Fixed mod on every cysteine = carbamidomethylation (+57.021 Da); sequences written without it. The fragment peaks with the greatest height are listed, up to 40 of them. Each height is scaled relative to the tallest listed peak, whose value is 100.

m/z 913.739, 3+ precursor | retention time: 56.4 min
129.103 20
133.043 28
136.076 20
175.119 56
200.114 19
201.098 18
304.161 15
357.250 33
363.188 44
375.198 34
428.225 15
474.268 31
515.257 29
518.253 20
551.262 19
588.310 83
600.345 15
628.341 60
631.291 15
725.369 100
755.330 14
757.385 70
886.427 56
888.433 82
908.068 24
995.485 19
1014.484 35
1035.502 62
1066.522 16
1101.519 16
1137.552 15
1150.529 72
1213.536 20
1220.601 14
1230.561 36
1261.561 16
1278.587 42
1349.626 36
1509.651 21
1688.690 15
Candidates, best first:
1. [Carbamyl]-RDLSIEEQSECAQDFYHNVAER (99%)
Mods: carbamylation on the N-terminus | Calculated monoisotopic mass: 2738.1991 Da | Backbone bonds with an ion: 20 of 21 | Observed mass: 2738.195 Da | Stretches of unproven order: D2-L3
Marked peaks: 133.04 (Imm-C(cam)) | 136.08 (Imm-Y) | 175.12 (y1) | 200.11 (b1) | 304.16 (y2) | 363.19 (y6++) | 375.20 (y3) | 428.23 (b3) | 474.27 (y4) | 515.26 (b4) | 518.25 (y8++) | 551.26 (b9++) | 588.31 (y5) | 600.35 (a5) | 628.34 (b5) | 725.37 (y6) | 755.33 (y12++) | 757.39 (b6) | 886.43 (b7) | 888.43 (y7) | 908.07 (parent-NH3+++) | 1014.48 (b8) | 1035.50 (y8) | 1101.52 (b9) | 1150.53 (y9) | 1213.54 (b10-NH3) | 1230.56 (b10) | 1261.56 (y10-NH3) | 1278.59 (y10) | 1349.63 (y11) | 1509.65 (y12)

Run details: This one is from Homo sapiens. Sample details: clinical group: histologically normal; time: adult; material: CD4+ T cells; extract: basic reversed-phase peptide fractionation; method: basic reversed-phase fractionation, LTQ Orbitrap Elite; fraction: 20. Protease used: trypsin. Spectra were acquired by HCD fragmentation.